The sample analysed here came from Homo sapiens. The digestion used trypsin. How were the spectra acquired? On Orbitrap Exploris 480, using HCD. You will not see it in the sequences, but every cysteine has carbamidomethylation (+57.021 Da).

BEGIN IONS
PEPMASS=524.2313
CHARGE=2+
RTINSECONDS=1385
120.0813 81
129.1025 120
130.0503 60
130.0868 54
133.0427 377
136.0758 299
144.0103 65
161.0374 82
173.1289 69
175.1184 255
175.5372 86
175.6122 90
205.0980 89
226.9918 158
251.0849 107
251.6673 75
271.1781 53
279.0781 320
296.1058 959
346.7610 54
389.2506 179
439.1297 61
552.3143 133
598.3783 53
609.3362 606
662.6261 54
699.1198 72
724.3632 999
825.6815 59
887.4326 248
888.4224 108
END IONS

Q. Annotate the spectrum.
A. 175.1184 y1 +R | 389.2506 y3 +TL | 552.3143 y4 +Y | 609.3362 y5 +G | 724.3632 y6 +D | 887.4326 y7 +Y | 439.1297 b3 +CYD | 271.1781 y2-NH3 | 133.0427 a1 | 296.1058 a2 | 136.0758 imm. Y

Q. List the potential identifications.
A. CYDGYTLR
Confidence: 99%

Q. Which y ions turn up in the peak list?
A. y1, y3, y4, y5, y6 and y7.

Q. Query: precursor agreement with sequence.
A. m/z calculated: 524.2318. Resulting error: -1.0 ppm.

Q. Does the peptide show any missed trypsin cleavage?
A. There are none.

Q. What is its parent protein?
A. Complement factor B (CFB, P00751), residues 131 to 138.